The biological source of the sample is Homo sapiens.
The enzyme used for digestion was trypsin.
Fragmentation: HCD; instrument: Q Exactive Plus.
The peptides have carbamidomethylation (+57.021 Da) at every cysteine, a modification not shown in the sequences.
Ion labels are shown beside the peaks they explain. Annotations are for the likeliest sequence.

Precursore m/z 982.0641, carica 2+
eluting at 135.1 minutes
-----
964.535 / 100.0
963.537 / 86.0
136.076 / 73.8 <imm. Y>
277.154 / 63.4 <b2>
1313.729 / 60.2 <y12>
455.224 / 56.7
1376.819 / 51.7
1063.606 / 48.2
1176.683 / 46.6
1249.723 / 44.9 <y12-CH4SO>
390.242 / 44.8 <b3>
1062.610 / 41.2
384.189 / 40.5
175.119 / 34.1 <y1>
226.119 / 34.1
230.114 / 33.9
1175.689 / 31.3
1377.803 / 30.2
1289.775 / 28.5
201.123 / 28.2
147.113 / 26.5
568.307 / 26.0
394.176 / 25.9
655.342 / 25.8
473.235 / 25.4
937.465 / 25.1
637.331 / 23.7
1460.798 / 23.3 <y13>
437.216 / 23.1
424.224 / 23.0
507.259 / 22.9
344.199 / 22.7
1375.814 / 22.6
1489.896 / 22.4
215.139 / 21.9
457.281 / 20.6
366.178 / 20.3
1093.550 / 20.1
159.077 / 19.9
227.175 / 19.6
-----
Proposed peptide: YLLLFPNVLLM(+15.99)LSASPR - 90%
Calculated mass: 1962.1012 Da; Precursor error: +6.3 ppm; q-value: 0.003; Measured neutral mass: 1962.114 Da